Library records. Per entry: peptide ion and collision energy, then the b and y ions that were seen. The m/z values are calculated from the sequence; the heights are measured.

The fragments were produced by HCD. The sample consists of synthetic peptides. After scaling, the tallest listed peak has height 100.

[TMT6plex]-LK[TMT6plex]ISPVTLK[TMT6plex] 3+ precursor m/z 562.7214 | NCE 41
-----
343.254 [26] b1
350.760 [72] b2^2
376.276 [79] y1
407.302 [49] b3^2
450.818 [93] b4^2
489.360 [43] y2
499.344 [11] b5^2
548.878 [34] b6^2
590.407 [100] y3
599.402 [28] b7^2
655.944 [4] b8^2
672.455 [13] y8^2
689.476 [21] y4
700.512 [27] b2
786.529 [73] y5
813.596 [14] b3
873.561 [33] y6
900.628 [17] b4
986.645 [12] y7
1096.749 [7] b6
1197.797 [6] b7
-----

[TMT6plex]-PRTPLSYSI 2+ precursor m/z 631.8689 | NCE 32
-----
132.102 [14] y1
219.134 [60] y2
382.197 [5] y3
397.758 [13] b5^2
441.274 [32] b6^2
483.324 [3] b2
522.806 [63] b7^2
566.322 [100] b8^2
584.372 [5] b3
679.366 [8] y6
794.509 [16] b5
881.541 [25] b6
1044.604 [23] b7
1131.636 [7] b8
-----

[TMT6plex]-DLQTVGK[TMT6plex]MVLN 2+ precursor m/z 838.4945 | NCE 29
-----
133.061 [1] y1
246.145 [1] y2
345.197 [51] b1
458.281 [18] b2
586.340 [22] b3
600.871 [31] b7^2
666.400 [58] y10^2
687.387 [17] b4
715.926 [95] b9^2
772.468 [100] b10^2
786.456 [19] b5
833.512 [4] y5
843.477 [5] b6
890.533 [24] y6
989.602 [7] y7
1090.649 [9] y8
1218.708 [8] y9
1331.792 [9] y10
-----

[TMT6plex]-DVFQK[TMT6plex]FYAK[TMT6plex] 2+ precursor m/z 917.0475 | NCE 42
-----
345.197 [100] b1
376.276 [37] y1
444.266 [46] b2
447.313 [27] y2
538.829 [5] b5^2
557.855 [2] y5^2
591.334 [33] b3
610.376 [19] y3
612.363 [4] b6^2
693.895 [3] b7^2
695.418 [4] y7^2
719.393 [32] b4
744.953 [6] y8^2
757.445 [22] y4
1076.651 [19] b5
1114.703 [5] y5
1223.719 [8] b6
1242.761 [2] y6
1386.782 [4] b7
1389.829 [3] y7
1457.819 [2] b8
1488.898 [2] y8
-----

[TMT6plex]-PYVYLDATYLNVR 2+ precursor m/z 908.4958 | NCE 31
-----
175.119 [50] y1
274.187 [7] y2
388.230 [6] y3
490.286 [54] b2
501.314 [4] y4
589.355 [66] b3
664.378 [4] y5
752.418 [33] b4
765.425 [9] y6
836.462 [100] y7
865.502 [19] b5
951.489 [17] y8
980.529 [53] b6
1051.566 [10] b7
1064.573 [18] y9
1152.614 [9] b8
1227.637 [31] y10
1326.705 [11] y11
-----

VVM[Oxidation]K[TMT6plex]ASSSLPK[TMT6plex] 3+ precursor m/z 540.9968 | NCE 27
-----
199.144 [3] b2
237.168 [11] y2^2
346.180 [3] b3
352.222 [8] b4^2
376.276 [7] y1
387.741 [12] b5^2
431.257 [12] b6^2
473.328 [100] y2
518.289 [4] b8^2
574.831 [7] b9^2
586.413 [5] y3
638.405 [6] y8^2
673.445 [7] y4
711.923 [10] y9^2
760.477 [11] y5
847.509 [7] y6
-----

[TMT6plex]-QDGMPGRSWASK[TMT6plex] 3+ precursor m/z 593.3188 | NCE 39
-----
358.229 [21] b1
376.276 [48] y1
463.308 [54] y2
473.256 [73] b2
486.250 [17] b7^2
529.766 [4] b8^2
530.277 [42] b3
534.345 [60] y3
559.319 [21] y8^2
624.840 [5] y9^2
653.350 [100] y10^2
658.324 [5] b10^2
661.318 [71] b4
701.840 [6] b11^2
710.864 [44] y11^2
720.424 [22] y4
807.456 [32] y5
815.392 [8] b6
1117.632 [3] y8
-----

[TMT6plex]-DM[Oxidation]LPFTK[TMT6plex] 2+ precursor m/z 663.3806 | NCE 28
-----
345.197 [31] b1
376.276 [21] y1
477.323 [15] y2
492.233 [20] b2
605.317 [23] b3
624.392 [8] y3
721.445 [100] y4
834.529 [14] y5
849.438 [3] b5
950.485 [4] b6
981.564 [6] y6
-----